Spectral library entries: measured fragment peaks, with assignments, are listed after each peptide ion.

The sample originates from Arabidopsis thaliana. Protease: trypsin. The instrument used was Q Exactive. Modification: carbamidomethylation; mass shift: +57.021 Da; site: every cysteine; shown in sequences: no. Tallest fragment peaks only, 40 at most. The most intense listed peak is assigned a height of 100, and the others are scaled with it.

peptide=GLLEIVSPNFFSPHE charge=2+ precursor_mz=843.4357
356.2184 12 internal-LLE
382.1711 46 y3
385.2539 12
413.2422 34 b4
469.2061 17 y4
498.3278 15 a5
526.3235 13 b5
616.2736 13 y5
724.4261 22
895.0124 13
942.5084 11
974.4421 78 y8
1061.4712 80 y9
1141.6838 39
1160.5374 100 y10
1273.6292 25 y11
1327.6715 22
P(correct): 99%

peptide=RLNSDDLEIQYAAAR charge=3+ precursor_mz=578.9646
388.2290 18 y4
551.2910 40 y5
556.3494 3
569.2693 3 b5-17
586.2922 7 b5
644.3309 3
662.3319 19 y6-17
679.3538 44 y6
684.3040 3 b6-17
701.3229 59 b6
704.8658 4
731.3527 4
767.3900 4
792.4456 26 y7
814.4100 31 b7
822.3596 6
886.4526 6
912.4637 15
915.4528 16 a8
921.4811 6 y8
929.5096 4
943.4521 100 b8
1056.5439 11 b9
1184.6047 6 b10
P(correct): 99%

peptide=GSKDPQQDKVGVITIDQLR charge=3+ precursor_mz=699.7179
370.1552 10
388.1815 31 b4
416.2556 17 y3
469.2010 8
531.2957 13 y4
533.2657 5 b10-18^2
542.2814 8 b10^2
562.2711 4 b11-17^2
570.7878 5 b11^2
574.2959 6
597.3030 9 internal-PQQDK
606.3261 12
613.2925 5 b6
620.3228 9 b12^2
644.3787 18 y5
663.3663 4
676.8685 7 b13^2
678.3616 8
733.9151 5 y13-18^2
745.4213 64 y6
798.4559 5 y14-17^2
806.9562 6 y14^2
846.9823 5 y15-17^2
852.4623 7
855.4863 100 y15^2
858.5111 54 y7
873.4058 6
913.0020 24 y16^2
951.3955 8
957.5808 14 y8
984.4787 7 b9
1007.5586 6
1014.5984 99 y9
1049.5151 9
1113.6656 45 y10
1122.5726 6 b11-18
1137.5286 10
1140.5594 6 b11
1239.6403 10 b12
1242.7629 6
P(correct): 99%